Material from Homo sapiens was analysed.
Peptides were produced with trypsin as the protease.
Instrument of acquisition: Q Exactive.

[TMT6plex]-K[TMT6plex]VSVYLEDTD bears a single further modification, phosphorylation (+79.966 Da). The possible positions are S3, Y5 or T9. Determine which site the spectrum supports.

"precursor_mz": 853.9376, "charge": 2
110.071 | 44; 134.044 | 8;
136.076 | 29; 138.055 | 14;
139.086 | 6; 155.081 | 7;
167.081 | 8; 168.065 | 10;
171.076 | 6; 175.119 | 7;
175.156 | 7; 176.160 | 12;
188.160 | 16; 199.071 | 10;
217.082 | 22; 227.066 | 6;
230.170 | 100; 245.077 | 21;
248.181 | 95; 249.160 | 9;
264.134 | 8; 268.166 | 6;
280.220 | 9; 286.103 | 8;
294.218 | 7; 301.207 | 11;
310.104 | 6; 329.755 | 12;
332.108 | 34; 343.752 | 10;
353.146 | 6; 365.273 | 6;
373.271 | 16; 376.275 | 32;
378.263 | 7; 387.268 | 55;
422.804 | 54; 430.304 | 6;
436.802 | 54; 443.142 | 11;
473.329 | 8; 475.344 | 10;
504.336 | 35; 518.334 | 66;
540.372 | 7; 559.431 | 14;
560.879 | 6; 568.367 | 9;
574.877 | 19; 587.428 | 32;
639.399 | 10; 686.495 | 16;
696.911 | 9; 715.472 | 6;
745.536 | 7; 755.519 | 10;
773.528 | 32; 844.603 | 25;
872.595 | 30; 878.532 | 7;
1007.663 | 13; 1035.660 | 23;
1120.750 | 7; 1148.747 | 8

What is seen for b5^2+ at 518.334, b6^2+ at 574.877 and b5 at 1035.660 fits T9 and does not fit Y5. Agreement with b5^2+ at 518.334, b3 at 773.528 and b4 at 872.595 is found for T9 but not for S3. So it is T9: [TMT6plex]-K[TMT6plex]VSVYLEDT[Phospho]D.

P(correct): 0.99
Fragment matches: 134.044 = y1, 587.428 = b1, 686.495 = b2, 773.528 = b3, 872.595 = b4, 1035.660 = b5, 518.334 = b5^2+, 1148.747 = b6, 574.877 = b6^2+, 639.399 = b7^2+, 696.911 = b8^2+, 217.082 = y2-H3PO4, 332.108 = y3-H3PO4, 755.519 = b3-H2O, 559.431 = a1, 745.536 = a3, 844.603 = a4, 1007.663 = a5, 1120.750 = a6, 136.076 = Imm-Y, 230.170 = whole tag